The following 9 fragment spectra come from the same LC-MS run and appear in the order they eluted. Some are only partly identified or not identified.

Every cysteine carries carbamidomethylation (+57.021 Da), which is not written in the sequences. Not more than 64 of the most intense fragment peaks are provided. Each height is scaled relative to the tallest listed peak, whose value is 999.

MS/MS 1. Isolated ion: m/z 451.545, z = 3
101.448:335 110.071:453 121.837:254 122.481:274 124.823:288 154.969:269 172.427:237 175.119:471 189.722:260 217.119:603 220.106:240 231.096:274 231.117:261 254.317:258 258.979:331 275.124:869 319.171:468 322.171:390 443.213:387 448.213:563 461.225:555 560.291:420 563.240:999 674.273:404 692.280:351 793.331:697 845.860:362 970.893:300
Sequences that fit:
1. HHSVVTEDEGSR [99%]
Precursor neutral mass: 1351.613 Da
Peak annotations:
y1 175.12
y3 319.17
y4 448.21
y5 563.24
y6 692.28
y7 793.33
b2 275.12
b4 461.23
b4^2+ 231.12
b5 560.29
y6-18 674.27
b4-18 443.21
b6-18^2+ 322.17
int. TE 231.10
immonium H 110.07

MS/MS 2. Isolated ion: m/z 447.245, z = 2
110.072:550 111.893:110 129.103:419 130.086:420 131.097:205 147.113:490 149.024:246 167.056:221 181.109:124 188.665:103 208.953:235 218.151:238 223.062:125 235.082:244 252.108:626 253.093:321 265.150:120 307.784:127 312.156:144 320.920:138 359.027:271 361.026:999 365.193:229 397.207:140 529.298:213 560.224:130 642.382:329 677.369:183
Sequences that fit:
1. NHIPVDAK [95%]
Precursor neutral mass: 892.475 Da
Peak annotations:
y1 147.11
y2 218.15
y5 529.30
y5^2+ 265.15
y6 642.38
b2 252.11
b3 365.19
y1-18 129.10
y1-17 130.09
b2-17 235.08
int. PVD 312.16
immonium H 110.07

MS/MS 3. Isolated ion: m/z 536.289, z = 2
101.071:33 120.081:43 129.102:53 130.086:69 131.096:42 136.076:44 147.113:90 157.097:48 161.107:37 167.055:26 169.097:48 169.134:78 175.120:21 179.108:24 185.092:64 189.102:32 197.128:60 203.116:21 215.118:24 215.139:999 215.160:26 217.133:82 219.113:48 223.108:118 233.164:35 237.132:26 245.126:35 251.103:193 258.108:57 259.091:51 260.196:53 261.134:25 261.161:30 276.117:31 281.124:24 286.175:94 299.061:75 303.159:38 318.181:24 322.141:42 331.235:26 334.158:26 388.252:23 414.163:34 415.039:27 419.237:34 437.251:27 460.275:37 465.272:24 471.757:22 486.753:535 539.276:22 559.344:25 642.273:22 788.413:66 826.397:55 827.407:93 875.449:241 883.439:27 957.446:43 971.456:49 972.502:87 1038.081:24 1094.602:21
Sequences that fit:
1. VPSNDVEALK [99%]
Precursor neutral mass: 1070.563 Da
Peak annotations:
y1 147.11
y2 260.20
y3 331.24
y4 460.28
y5 559.34
y7 788.41
y8 875.45
y9 972.50
y9^2+ 486.75
b2 197.13
y1-18 129.10
y1-17 130.09
a2 169.13
int. PSND 414.16
int. PSNDVE 642.27

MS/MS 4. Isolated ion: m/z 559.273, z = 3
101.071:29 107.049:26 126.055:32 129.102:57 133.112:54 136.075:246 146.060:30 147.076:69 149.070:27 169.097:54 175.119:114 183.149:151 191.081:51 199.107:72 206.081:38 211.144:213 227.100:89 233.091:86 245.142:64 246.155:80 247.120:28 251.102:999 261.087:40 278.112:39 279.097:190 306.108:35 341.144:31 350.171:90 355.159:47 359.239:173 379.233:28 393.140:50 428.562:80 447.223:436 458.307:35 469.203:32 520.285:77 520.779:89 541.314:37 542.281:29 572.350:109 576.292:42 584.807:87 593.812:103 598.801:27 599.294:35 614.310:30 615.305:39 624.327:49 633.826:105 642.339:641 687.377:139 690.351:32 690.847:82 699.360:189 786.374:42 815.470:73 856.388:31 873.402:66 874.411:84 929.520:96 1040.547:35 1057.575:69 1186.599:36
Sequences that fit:
1. DYNPEQNKDNVLAR [99%]
Precursor neutral mass: 1674.797 Da
Peak annotations:
y1 175.12
y2 246.16
y3 359.24
y4 458.31
y5 572.35
y6 687.38
y7 815.47
y8 929.52
y9 1057.58
y10^2+ 593.81
y11^2+ 642.34
y11^3+ 428.56
y12^2+ 699.36
b2 279.10
b3 393.14
y9-17 1040.55
y9-18^2+ 520.29
y9-17^2+ 520.78
y10-18^2+ 584.81
y11-17^2+ 633.83
y12-18^2+ 690.35
y12-17^2+ 690.85
b2-18 261.09
a2 251.10
int. PE-28 199.11
int. PE 227.10
int. YN 278.11
int. NPE 341.14
int. PEQ 355.16
int. NPEQ 469.20
immonium Q 101.07
immonium Y 136.08

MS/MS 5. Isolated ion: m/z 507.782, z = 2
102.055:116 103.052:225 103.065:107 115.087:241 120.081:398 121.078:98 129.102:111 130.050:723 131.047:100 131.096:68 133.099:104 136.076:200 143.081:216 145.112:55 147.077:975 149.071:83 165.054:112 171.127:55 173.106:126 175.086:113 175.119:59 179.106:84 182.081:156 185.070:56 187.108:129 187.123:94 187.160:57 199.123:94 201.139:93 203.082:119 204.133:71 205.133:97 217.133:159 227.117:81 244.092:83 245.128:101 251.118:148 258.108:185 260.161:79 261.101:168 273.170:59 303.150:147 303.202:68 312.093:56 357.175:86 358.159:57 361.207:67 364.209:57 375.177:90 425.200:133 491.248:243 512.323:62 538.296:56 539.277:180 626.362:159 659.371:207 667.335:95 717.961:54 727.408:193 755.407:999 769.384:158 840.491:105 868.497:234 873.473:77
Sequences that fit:
1. SVTPVDRLGA [90%]
Precursor neutral mass: 1013.549 Da
Peak annotations:
y2 147.08
y3 260.16
y7 727.41
y7^2+ 364.21
b2 187.11
b7 755.41
b8 868.50
a8 840.49

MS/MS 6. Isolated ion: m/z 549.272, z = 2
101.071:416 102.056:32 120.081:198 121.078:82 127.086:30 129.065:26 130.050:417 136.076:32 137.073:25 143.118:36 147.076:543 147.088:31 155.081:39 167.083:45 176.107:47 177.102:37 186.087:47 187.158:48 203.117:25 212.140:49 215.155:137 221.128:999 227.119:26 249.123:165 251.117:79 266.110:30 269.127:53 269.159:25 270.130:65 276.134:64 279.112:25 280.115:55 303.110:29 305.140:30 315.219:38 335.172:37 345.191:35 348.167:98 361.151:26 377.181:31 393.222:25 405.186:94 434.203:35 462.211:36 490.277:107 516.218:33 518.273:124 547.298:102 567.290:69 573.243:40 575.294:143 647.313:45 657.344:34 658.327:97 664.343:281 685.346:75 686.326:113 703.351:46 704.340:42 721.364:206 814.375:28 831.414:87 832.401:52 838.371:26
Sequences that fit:
1. KTM[Oxidation]GLDNFR [75%]
Precursor neutral mass: 1096.529 Da
Peak annotations:
y4^2+ 276.13
y5 664.34
y6 721.36
b3 377.18
b4 434.20
b5 547.30
b8^2+ 462.21
y5-17 647.31
y6-18 703.35
y6-17 704.34
b2-18 212.14
immonium F 120.08

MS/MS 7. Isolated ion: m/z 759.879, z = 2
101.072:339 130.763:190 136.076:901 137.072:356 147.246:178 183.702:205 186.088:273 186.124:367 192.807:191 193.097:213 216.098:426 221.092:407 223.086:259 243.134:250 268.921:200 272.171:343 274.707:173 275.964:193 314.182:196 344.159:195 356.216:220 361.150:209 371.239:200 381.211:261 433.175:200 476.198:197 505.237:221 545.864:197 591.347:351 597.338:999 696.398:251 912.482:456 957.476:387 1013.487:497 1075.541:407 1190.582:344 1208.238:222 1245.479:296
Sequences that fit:
1. LSQDYTDVPEVPR [99%]
Precursor neutral mass: 1517.743 Da
Peak annotations:
y2 272.17
y3 371.24
y5 597.34
y6 696.40
y8 912.48
y9 1075.54
y10 1190.58
immonium Q 101.07
immonium Y 136.08

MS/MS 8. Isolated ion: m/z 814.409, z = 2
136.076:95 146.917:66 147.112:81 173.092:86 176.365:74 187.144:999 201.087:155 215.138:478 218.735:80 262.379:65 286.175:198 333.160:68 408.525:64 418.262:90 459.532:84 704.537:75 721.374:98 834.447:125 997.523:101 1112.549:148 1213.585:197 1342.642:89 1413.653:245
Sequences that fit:
1. TIAETDYLTSDTGIK [99%]
Precursor neutral mass: 1626.803 Da
Peak annotations:
y1 147.11
y4 418.26
y7 721.37
y8 834.45
y9 997.52
y10 1112.55
y11 1213.59
y12 1342.64
y13 1413.65
b2 215.14
b3 286.18
a2 187.14
int. AE-28 173.09
int. AE 201.09
immonium Y 136.08

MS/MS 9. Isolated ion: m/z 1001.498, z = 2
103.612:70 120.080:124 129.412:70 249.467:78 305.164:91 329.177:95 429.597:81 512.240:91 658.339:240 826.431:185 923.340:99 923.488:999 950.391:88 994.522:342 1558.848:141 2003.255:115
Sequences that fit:
1. LFDSNGNFIAPPAPDVEAK [60%]
Precursor neutral mass: 2000.981 Da
Peak annotations:
y6 658.34
y8 826.43
y9 923.49
y10 994.52
y3-18 329.18
immonium F 120.08

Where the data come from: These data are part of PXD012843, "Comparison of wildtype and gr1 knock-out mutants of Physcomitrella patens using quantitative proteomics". Sampled organism(s): Physcomitrium patens. The study asks how loss of the plastid/mitochondrial glutathione reductase GR1 affects the moss proteome and redox balance. Wild-type background (redox sensor line) and gr1 knockout protonema were metabolically labelled with 15N and mixed, under low light or after 1 h of high light, with one label swap per light condition. Recorded for this sample: material: protonema; treatment: low light; mixed genotypes: wild type background (plastid roGFP2 sensor line) and gr1 knockout. Protein digestion was performed with trypsin. Measured on Q Exactive (HCD).